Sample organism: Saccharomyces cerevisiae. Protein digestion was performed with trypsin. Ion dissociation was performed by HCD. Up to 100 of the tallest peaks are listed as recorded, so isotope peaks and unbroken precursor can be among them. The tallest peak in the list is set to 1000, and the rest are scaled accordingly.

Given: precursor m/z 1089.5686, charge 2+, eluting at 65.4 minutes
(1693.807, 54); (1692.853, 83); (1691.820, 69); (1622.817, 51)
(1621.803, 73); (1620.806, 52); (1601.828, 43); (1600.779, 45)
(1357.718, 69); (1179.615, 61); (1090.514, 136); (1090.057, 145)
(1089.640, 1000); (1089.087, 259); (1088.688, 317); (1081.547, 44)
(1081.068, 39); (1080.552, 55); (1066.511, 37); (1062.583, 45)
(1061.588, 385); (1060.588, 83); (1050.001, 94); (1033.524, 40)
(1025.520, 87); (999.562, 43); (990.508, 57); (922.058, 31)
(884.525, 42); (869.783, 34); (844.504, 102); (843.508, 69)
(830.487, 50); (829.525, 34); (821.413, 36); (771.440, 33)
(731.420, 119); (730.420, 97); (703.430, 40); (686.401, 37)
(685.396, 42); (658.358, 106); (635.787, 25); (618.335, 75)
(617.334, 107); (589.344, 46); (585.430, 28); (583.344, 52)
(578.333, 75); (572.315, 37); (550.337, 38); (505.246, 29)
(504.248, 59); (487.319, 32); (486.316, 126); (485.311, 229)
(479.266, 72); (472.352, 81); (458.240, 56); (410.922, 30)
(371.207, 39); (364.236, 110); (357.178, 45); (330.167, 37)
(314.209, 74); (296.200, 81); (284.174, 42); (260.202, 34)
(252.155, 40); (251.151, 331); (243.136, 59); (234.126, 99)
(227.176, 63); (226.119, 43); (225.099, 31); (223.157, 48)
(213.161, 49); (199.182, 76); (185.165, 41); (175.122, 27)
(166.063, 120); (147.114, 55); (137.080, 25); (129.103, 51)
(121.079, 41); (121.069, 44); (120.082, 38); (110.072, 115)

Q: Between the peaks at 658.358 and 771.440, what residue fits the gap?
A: Observed 113.082, residue mass 113.084, matched to leucine or isoleucine (L/I).

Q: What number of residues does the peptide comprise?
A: Number of residues: 19.

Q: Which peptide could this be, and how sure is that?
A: IHIDVNEMNIDLLSISSHK (0.99)

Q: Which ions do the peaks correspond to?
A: 110.072 imm. H, 129.103 y1-H2O, 147.114 y1, 223.157 a2, 251.151 b2, 252.155 b2 iso1, 284.174 y2, 296.200 internal-LLS-H2O, 314.209 internal-LLS, 364.236 b3, 371.207 y3, 458.240 y4, 479.266 b4, 550.337 a5, 578.333 b5, 658.358 y6, 771.440 y7, 821.413 b7, 884.525 y8, 999.562 y9, 1066.511 b9, 1080.552 parent-H2O++, 1081.068 parent-NH3++, 1357.718 y12

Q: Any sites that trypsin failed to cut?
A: Zero.

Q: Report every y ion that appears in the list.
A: y1, y2, y3, y4, y6, y7, y8, y9 and y12.

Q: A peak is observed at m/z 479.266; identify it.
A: The ion b4 gives the peak at m/z 479.266; it corresponds to the first 4 residues (IHID), charge 1+.